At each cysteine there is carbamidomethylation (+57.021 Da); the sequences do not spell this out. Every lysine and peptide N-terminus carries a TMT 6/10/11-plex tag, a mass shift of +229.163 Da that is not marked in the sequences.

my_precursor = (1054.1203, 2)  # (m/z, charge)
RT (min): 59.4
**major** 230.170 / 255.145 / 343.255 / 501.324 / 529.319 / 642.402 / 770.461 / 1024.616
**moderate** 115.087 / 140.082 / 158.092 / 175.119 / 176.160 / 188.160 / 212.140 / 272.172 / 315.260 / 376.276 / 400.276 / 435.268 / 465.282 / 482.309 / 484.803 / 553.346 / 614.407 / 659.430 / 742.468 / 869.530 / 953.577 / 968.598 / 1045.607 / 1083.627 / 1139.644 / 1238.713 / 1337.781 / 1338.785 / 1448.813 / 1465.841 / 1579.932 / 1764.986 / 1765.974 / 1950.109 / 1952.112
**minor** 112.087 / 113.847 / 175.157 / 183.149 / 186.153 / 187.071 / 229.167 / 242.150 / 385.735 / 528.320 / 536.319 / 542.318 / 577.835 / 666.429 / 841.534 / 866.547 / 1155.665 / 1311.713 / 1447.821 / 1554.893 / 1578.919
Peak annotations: 175.119 y_1 +R | 272.172 y_2 +P | 482.309 y_4 +PL | 553.346 y_5 +A | 666.429 y_6 +L | 866.547 y_8 +SL | 953.577 y_9 +S | 1024.616 y_10 +A | 1139.644 y_11 +D | 1238.713 y_12 +V | 1337.781 y_13 +V | 1465.841 y_14 +Q | 1578.919 y_15 +I | 1764.986 y_17 +GE | 343.255 b_1 +L | 400.276 b_2 +G | 529.319 b_3 +E | 642.402 b_4 +I | 770.461 b_5 +Q | 869.530 b_6 +V | 968.598 b_7 +V | 1083.627 b_8 +D | 1554.893 b_13 | 158.092 y_1-NH3 | 255.145 y_2-NH3 | 465.282 y_4-NH3 | 536.319 y_5-NH3 | 1447.821 y_14-H2O | 1448.813 y_14-NH3 | 315.260 a_1 | 501.324 a_3 | 614.407 a_4 | 742.468 a_5 | 841.534 a_6 | 1045.607 precursor-NH3^2 | 187.071 int(GE) | 242.150 int(IQ) | 112.087 Imm-R-NH3 | 230.170 cleaved tag | 1338.785 y_13 M+1 | 1579.932 y_15 M+1 | 1765.974 y_17 M+1
What it could be:
  LGEIQVVDASSLLAPLPR [very high]
PTMs: only the fixed ones
Molecular formula: C92[13C]4H164N23[15N]O28
Theoretical neutral mass: 2106.2251 Da
Precursor error: +0.4 ppm
Share of listed intensity explained: 86%
Cleavages seen: 15 of 17
From protein: Cytosolic endo-beta-N-acetylglucosaminidase (Engase, Q8BX80)
Protein's organism: Mus musculus
Precursor neutral mass: 2106.226 Da

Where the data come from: The sample analysed here came from Mus musculus. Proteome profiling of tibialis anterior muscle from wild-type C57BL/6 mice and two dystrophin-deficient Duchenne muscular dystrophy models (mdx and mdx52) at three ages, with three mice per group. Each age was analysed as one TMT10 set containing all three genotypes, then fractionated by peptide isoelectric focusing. Sample details: strain: C57BL/6 background; material: tibialis anterior muscle; health: mixed: healthy and Duchenne muscular dystrophy models; time: 80 weeks of age; multiplexed genotypes: wild type, mdx, mdx52 (3 mice each); fraction: IEF fraction 31. Enzymatic digestion was performed using trypsin. Instrument = Q Exactive; fragmentation = HCD.